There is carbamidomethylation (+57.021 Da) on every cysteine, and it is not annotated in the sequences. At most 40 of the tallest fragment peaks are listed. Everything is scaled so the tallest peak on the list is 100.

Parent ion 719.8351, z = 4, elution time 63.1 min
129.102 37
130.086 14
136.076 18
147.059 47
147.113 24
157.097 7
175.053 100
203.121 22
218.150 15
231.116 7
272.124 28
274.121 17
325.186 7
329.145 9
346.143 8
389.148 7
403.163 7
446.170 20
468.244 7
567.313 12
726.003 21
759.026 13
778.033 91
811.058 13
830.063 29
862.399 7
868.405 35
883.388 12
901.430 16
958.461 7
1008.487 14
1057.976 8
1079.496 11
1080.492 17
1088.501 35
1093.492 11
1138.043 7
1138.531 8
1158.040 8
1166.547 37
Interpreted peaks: y1 147.113 | y2 218.150 | y4 468.244 | y5 567.313 | y17++ 1008.487 | y18++ 1088.501 | y18+++ 726.003 | y19++ 1138.043 | y19+++ 759.026 | y20++ 1166.547 | y20+++ 778.033 | y21+++ 811.058 | y22+++ 830.063 | y23+++ 868.405 | y24+++ 901.430 | b1 175.053 | b2 274.121 | b3 389.148 | b4 446.170 | y1-H2O 129.102 | y1-NH3 130.086 | y18-H2O++ 1079.496 | y20-NH3++ 1158.040 | a1 147.059 | internal GV 157.097 | internal VDG 272.124 | internal DGVG 329.145 | imm Y 136.076
Proposed peptide: [Carbamyl]-MVDGVGVCTVCARVCHRGHDVSYAK
ID confidence: probable
Modified residues: carbamylation on the N-terminus
Calculated mass: 2875.3098 Da
Precursor error: +0.5 ppm
Explained intensity: 85%
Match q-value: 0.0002
Organism: Trichoplusia ni
Precursor neutral mass: 2875.311 Da

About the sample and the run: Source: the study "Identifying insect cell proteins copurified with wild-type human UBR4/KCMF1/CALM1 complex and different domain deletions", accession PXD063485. The sample was sourced from Trichoplusia ni. Sample details: strain: High Five cells; material: purified recombinant human UBR4/KCMF1/CALM1 complex with copurified insect proteins; extract: HisTrap affinity and size-exclusion purification. Proteins were digested with trypsin. The instrument in this experiment was Orbitrap Exploris 480; ions were fragmented by HCD.